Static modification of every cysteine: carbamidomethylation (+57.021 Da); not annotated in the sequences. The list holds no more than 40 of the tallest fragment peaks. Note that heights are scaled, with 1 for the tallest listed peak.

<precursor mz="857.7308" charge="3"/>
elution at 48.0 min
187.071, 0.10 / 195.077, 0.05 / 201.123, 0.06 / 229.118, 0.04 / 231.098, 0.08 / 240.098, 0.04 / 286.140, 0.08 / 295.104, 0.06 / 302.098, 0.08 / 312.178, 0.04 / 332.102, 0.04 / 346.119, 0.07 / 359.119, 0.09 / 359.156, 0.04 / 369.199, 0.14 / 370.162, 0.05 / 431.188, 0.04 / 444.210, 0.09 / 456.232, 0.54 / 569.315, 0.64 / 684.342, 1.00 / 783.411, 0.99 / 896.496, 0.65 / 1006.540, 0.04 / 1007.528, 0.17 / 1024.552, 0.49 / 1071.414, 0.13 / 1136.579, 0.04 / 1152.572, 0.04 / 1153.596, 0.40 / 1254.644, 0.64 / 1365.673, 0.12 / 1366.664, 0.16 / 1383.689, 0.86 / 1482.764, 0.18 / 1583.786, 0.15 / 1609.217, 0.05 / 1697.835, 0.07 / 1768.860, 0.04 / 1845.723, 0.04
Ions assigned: [(312.178, "y2 +HR"), (369.199, "y3 +G"), (456.232, "y4 +S"), (569.315, "y5 +I"), (684.342, "y6 +D"), (783.411, "y7 +V"), (896.496, "y8 +L"), (1024.552, "y9 +Q"), (1153.596, "y10 +E"), (1254.644, "y11 +T"), (1383.689, "y12 +E"), (1482.764, "y13 +V"), (1697.835, "y15 +NT"), (286.140, "b3 +GID"), (1006.540, "y9-18"), (1007.528, "y9-17"), (1136.579, "y10-17"), (1365.673, "y12-18"), (1366.664, "y12-17"), (1071.414, "b11-18"), (187.071, "int(GE)"), (201.123, "int(TV)"), (229.118, "int(ID)"), (231.098, "int(ET)"), (302.098, "int(DGE)"), (332.102, "int(GNC)"), (346.119, "int(NCA)"), (359.119, "int(DGEG)"), (359.156, "int(TEQ)"), (444.210, "int(NTVE)")]
Assignment: GIDGEGNCANTVETEQLVDISGHR
Confidence: very high, 99%
Elemental formula: C103H167N33O42S; Calculated monoisotopic mass: 2570.1667 Da; Share of listed intensity explained: 94%; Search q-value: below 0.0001; Residues whose order the peaks leave open: G1-D3, G4-A9, N10-T11, H23-R24

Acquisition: Sample source (organism): Schistosoma mansoni. The study maps the proteins of the esophagus and gut of adult Schistosoma mansoni to find vaccine candidates targeted by protective immunity. Dissected esophageal fragments and male heads were compared by shotgun proteomics with the posterior third of the male body, used as a reference proteome for relative quantification. Experimental condition: material: esophageal fragment; time: adult, 45 days after mouse infection. The protease here was trypsin.